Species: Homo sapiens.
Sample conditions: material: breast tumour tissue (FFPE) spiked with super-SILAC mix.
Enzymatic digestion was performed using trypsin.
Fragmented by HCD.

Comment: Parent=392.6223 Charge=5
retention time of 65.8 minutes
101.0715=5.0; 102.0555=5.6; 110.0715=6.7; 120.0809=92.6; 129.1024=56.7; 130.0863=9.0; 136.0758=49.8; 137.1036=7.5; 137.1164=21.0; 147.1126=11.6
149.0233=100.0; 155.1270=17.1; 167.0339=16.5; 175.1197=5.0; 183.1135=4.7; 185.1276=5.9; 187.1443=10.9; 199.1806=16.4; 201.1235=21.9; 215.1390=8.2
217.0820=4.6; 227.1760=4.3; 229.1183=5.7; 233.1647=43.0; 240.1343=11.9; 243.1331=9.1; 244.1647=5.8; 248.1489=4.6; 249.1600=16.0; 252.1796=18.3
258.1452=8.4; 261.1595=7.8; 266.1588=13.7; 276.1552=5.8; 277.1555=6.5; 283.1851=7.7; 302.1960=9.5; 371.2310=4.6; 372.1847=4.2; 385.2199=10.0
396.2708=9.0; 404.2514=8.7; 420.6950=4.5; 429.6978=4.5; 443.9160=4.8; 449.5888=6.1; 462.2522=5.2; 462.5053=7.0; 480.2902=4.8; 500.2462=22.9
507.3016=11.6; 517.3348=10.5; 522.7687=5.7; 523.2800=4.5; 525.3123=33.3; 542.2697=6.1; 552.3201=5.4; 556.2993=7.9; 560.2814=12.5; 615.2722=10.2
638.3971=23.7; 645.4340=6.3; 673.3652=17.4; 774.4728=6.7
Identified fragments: y1 +K at 147.1126 | y2 +E at 276.1552 | y3 +K at 404.2514 | y4 +L at 517.3348 | y5 +K at 645.4340 | y6 +E at 774.4728 | y9++ +DTI at 552.3201 | y11+++ +DK at 449.5888 | b2 +LD at 229.1183 | y1-H2O at 129.1024 | y1-NH3 at 130.0863 | y2-H2O at 258.1452 | b4-H2O at 480.2902 | a2 at 201.1235 | imm. E at 102.0555
Top hit: LDLRDDKDTIEKLKEK (confidence 0.90)
Calculated mass: 1958.0684 Da
Share of listed intensity explained: 19%
Bonds covered: 9 of 15
Measured neutral mass: 1958.075 Da
Residues the ladder does not order: L1-D2, L3-D5, D6-K7, D8-I10